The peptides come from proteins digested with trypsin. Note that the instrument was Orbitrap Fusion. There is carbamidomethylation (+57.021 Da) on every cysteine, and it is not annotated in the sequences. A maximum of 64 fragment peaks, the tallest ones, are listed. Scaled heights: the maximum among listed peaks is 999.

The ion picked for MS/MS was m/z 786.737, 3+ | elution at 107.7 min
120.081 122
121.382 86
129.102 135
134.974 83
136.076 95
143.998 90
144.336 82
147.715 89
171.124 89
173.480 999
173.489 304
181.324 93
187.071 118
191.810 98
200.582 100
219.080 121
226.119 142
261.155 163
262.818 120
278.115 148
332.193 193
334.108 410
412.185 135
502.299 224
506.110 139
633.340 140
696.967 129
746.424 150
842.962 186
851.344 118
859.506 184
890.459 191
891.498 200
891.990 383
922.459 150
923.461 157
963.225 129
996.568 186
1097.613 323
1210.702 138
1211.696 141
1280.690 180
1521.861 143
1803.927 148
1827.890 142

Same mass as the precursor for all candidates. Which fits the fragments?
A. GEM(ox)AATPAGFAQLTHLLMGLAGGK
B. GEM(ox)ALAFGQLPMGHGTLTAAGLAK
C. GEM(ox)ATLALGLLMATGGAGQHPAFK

A, sequence GEM(ox)AATPAGFAQLTHLLMGLAGGK. Matched ions (b and y): 13 for A, 2 for B and 2 for C.

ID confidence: 99%
Peak identities:
  120.081 immonium F
  129.102 y1-H2O
  187.071 b2
  226.119 int PAG
  261.155 y3
  332.193 y4
  334.108 b3
  412.185 b5-CH4SO
  502.299 y6
  633.340 y7
  746.424 y8
  842.962 y17 2+
  859.506 y9
  891.498 y18 2+
  996.568 y10
  1097.613 y11
  1210.702 y12
  1211.696 y12 13C